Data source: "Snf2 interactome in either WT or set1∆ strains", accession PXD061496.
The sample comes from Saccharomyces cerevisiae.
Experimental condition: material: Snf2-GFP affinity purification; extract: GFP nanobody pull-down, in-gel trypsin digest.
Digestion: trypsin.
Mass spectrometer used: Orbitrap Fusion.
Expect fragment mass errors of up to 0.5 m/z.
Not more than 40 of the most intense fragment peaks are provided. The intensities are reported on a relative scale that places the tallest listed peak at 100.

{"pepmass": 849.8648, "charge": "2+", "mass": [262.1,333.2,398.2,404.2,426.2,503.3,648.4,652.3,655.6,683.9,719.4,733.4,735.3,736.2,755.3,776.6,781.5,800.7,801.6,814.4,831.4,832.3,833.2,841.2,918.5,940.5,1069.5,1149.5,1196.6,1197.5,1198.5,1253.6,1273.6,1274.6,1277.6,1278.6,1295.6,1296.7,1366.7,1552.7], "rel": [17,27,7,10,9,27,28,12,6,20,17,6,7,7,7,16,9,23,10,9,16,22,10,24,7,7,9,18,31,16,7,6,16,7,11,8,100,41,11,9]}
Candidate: FNAAPEENATEGPSDK with a sodium ion in place of a proton (+21.982 Da) (unlocalised)
Assignment confidence: 90%
Organism: Saccharomyces cerevisiae
Fragment ions:
mz,ion
262.1,b2 or y2
333.2,b3
404.2,b4
503.3,y5
648.4,y12^2
652.3,b6
683.9,y13^2
719.4,y14^2
733.4,y7
776.6,y15^2
781.5,b7
841.2,prec-H2O^2
918.5,y9
1196.6,b11
1197.5,b11 13C
1253.6,b12
1277.6,y12-H2O
1295.6,y12
1296.7,y12 13C
1366.7,y13
1552.7,b15